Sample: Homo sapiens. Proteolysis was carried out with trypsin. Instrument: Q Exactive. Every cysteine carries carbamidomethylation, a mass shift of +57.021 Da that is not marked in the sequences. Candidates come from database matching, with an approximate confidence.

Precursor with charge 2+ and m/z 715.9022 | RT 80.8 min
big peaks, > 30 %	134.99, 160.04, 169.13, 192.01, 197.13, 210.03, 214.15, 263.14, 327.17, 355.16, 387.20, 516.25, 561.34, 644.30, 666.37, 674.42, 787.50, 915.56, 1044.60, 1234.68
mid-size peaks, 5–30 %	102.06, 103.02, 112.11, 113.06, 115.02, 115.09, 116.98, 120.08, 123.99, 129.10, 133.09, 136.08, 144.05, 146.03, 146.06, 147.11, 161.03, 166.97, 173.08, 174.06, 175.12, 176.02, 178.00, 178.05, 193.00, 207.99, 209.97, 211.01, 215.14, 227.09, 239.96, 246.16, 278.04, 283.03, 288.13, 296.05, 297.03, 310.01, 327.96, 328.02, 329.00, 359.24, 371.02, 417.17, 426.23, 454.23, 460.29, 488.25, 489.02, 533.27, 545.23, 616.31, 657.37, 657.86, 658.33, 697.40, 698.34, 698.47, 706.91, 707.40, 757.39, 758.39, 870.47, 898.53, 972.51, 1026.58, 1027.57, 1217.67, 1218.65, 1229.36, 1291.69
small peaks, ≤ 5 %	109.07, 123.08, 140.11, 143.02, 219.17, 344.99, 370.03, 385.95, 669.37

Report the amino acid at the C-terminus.
R, arginine.

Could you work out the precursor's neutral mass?
Neutral mass: 1429.790 Da; formula: (m/z − 1.00728) × 2.

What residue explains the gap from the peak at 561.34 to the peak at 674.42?
The separation is 113.08, consistent with leucine or isoleucine (L/I) at residue mass 113.08.

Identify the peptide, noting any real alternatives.
VGMVQELLRMVR (very strong, 99%)

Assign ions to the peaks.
{"y1": 175.12, "y4": 561.34, "y5": 674.42, "y6": 787.50, "y8": 1044.60, "y11++": 666.37, "b3": 288.13, "b4": 387.20, "b6": 644.30, "b7": 757.39, "b8": 870.47, "b9": 1026.58, "y7-H2O": 898.53, "y8-NH3": 1027.57, "y11-H2O++": 657.37, "y11-NH3++": 657.86, "a2": 129.10, "a6": 616.31, "parent-H2O++": 706.91, "parent-NH3++": 707.40, "E immonium": 102.06}

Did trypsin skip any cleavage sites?
Missed after R9; count 1.

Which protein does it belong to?
Leucine-rich repeat-containing protein 75A (LRRC75A, Q8NAA5), residues 55 to 66.

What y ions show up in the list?
y1, y4, y5, y6, y8 and y11.

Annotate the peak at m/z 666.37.
The m/z 666.37 peak is y11++, meaning the last 11 residues (GMVQELLRMVR), charge 2+.